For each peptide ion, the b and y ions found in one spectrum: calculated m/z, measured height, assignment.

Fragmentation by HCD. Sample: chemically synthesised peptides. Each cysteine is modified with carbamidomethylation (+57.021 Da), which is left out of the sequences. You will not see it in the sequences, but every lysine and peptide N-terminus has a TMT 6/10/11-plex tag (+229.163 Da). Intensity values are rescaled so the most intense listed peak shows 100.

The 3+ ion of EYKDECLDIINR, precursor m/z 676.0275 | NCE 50
[175.1190,100] y1
[289.1619,20] y2
[359.2128,69] b1
[402.2459,17] y3
[440.2707,10] b3++
[497.7841,56] b4++
[515.3300,84] y4
[522.2761,22] b2
[562.3054,26] b5++
[630.3569,11] y5
[642.3207,13] b6++
[698.8628,2] b7++
[743.4410,5] y6
[756.3762,15] b8++
[903.4717,8] y7
[994.5610,3] b4
[1032.5143,13] y8
[1147.5413,4] y9

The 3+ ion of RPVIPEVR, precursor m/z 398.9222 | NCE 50
[175.1190,100] y1
[193.6393,11] b1++
[242.1657,10] b2++
[250.6450,1] y4++
[274.1874,69] y2
[291.6999,16] b3++
[348.2419,7] b4++
[386.2713,12] b1
[396.7683,1] b5++
[403.2299,9] y3
[483.3241,7] b2
[500.2827,21] y4
[582.3925,9] b3
[613.3668,3] y5
[695.4766,2] b4
[712.4352,2] y6
[809.4880,3] y7

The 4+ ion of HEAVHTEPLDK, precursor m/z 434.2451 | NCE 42
[184.1182,13] b1++
[246.1550,2] y2++
[248.6395,13] b2++
[268.4836,12] b5+++
[284.1581,18] b3++
[302.1661,4] b6+++
[333.6923,5] b4++
[351.2234,2] y4++
[367.2291,34] b1
[376.2757,96] y1
[377.5312,3] b8+++
[402.2217,28] b5++
[452.7455,15] b6++
[491.3027,100] y2
[496.2717,28] b2
[517.2668,8] b7++
[567.3088,73] b3
[604.3867,14] y3
[666.3773,88] b4
[701.4395,5] y4
[803.4362,2] b5

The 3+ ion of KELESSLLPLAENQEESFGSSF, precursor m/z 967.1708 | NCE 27
[166.0863,2] y1
[253.1183,5] y2
[340.1503,1] y3
[397.1718,2] y4
[479.8023,2] b4++
[523.3184,1] b5++
[544.2402,3] y5
[566.8344,7] b6++
[623.3764,36] b7++
[631.2722,3] y6
[679.9184,100] b8++
[728.4448,5] b9++
[760.3148,1] y7
[784.9868,21] b10++
[820.5054,16] b11++
[885.0267,17] b12++
[942.0482,8] b13++
[1006.0775,7] b14++
[1070.5988,6] b15++
[1135.1200,8] b16++
[1178.6360,4] b17++
[1245.7455,3] b7
[1252.1703,2] b18++
[1280.6810,2] b19++
[1324.1970,1] b20++
[1358.8296,9] b8
[1541.6754,3] y14

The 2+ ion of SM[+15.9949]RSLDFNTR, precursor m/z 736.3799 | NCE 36
[175.1190,30] y1
[276.1666,4] y2
[317.2022,4] b1
[504.7647,4] y8++
[537.2780,100] y4
[765.3890,9] y6
[852.4210,9] y7
[935.4818,13] b6